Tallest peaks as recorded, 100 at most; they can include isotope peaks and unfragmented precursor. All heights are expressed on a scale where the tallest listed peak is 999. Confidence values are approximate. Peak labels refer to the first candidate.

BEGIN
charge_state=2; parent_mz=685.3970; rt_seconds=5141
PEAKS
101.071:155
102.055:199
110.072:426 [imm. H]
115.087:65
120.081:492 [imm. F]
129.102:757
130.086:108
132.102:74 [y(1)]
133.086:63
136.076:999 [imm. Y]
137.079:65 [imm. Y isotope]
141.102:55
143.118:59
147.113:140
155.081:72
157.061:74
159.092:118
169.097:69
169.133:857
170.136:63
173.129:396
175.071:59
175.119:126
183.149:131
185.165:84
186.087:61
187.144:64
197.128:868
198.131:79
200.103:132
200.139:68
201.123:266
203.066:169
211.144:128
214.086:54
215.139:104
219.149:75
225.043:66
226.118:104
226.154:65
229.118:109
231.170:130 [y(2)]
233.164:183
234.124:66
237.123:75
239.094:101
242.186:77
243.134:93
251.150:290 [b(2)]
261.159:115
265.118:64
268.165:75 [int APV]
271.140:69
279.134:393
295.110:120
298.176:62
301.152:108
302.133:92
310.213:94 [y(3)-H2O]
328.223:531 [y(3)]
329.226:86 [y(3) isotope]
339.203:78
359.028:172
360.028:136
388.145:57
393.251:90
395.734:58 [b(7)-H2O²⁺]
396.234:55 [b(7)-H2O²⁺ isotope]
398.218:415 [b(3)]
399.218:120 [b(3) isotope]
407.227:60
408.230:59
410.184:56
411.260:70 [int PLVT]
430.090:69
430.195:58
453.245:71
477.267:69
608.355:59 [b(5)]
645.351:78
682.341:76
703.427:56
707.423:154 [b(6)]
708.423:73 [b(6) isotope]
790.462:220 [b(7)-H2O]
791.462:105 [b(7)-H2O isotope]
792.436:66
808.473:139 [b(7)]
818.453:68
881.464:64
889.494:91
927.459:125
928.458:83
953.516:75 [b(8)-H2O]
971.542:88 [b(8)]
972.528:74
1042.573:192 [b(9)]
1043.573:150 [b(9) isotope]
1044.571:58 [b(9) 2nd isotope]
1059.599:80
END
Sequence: IHFPLVTYAPVI 0.99
Modifications: none; Formula: C69H104N14O15; Calculated mass: 1368.7806 Da; Error: -0.8 ppm; Explained intensity: 36%; Bonds covered: 9 of 11; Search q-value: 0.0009; Cleavage: one end was not made by the enzyme

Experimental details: The sample originates from Drosophila melanogaster. The protein sample was treated with trypsin for digestion. Instrument: Q Exactive; fragmentation: HCD.